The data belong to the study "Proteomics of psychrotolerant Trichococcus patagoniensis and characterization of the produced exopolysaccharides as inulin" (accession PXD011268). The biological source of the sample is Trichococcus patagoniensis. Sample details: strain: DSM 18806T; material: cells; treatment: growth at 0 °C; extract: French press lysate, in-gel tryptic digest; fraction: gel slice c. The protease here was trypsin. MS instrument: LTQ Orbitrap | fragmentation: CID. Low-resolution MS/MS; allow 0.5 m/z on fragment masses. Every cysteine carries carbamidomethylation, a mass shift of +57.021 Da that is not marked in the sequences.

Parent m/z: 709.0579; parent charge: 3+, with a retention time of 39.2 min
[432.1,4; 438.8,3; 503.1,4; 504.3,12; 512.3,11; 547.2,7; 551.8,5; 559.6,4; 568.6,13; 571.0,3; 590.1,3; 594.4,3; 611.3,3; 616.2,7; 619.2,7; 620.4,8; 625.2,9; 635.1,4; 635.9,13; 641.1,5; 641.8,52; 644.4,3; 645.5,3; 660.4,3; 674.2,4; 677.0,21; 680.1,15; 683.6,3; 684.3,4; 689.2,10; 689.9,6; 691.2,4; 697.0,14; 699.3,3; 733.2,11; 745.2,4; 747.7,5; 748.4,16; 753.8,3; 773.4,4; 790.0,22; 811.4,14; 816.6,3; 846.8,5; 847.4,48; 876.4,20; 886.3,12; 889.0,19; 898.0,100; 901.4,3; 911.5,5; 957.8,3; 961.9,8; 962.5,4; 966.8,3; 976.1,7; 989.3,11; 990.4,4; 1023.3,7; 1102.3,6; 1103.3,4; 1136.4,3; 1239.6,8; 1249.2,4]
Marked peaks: y4 at 504.3; y5 at 619.2; y6 at 748.4; y7 at 876.4; y8 at 989.3; y9++ at 551.8; y10 at 1239.6; y10++ at 620.4; y11++ at 677.0; y12++ at 733.2; y13++ at 790.0; y14++ at 847.4; y15++ at 898.0; y16+++ at 641.8; b4 at 432.1; b5 at 547.2; b6 at 660.4; b7 at 773.4; b8 at 886.3; b9++ at 512.3; b10 at 1136.4; b10++ at 568.6; b11++ at 625.2; b12++ at 689.2; b14++ at 811.4; b16++ at 911.5; b17++ at 976.1; y15-H2O++ at 889.0; y8 M+1 at 990.4
Assignment: SDKTDLLIHLLKEDTVER
Match confidence: 99%
Other possibilities: n/a
Mods: none
Explained intensity: 73%
Backbone bonds with an ion: 15 of 17
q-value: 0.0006
Source protein: ATP-dependent RNA helicase CshA (C8U37_11537, A0A2T5IGJ4)
Observed mass: 2124.152 Da
Stretches of unproven order: S1-D2, T15-V16